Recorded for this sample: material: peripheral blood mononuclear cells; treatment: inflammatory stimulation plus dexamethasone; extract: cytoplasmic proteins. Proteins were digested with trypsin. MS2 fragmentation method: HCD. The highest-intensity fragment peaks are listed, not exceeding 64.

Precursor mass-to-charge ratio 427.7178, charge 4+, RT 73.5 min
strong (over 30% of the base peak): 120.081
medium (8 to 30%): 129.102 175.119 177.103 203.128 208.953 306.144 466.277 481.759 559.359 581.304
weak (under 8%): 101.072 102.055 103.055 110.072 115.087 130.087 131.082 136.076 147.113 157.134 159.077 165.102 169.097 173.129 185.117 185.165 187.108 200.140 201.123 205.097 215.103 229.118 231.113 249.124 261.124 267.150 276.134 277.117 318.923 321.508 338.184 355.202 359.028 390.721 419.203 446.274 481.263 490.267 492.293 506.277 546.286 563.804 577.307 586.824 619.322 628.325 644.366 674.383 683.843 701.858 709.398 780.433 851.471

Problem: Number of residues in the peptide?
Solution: It has 14 residues.

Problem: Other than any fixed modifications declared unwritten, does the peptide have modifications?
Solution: No, none.

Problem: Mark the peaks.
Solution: 175.119 y1 +R | 338.184 y2 +Y | 466.277 y3 +K | 581.304 y4 +D | 709.398 y5 +K | 355.202 y5²⁺ | 780.433 y6 +A | 390.721 y6²⁺ | 851.471 y7 +A | 490.267 y8²⁺ +Q | 563.804 y9²⁺ +F | 628.325 y10²⁺ +E | 701.858 y11²⁺ +F | 159.077 b2 +TG | 306.144 b3 +F | 481.263 y8-H2O²⁺ | 481.759 y8-NH3²⁺ | 619.322 y10-H2O²⁺ | 131.082 a2 | 177.103 internal-GF-CO | 200.140 internal-AK | 205.097 internal-GF | 249.124 internal-FE-CO | 276.134 internal-FQ | 277.117 internal-FE | 101.072 immonium Q | 102.055 immonium E | 120.081 immonium F | 136.076 immonium Y

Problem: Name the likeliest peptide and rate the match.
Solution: TGFFEFQAAKDKYR 99%

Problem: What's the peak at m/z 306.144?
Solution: m/z 306.144 is due to b3, that is, the first 3 residues (TGF), charge 1+.

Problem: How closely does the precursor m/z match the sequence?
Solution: The calculated m/z is 427.7177, so the error is +0.3 ppm.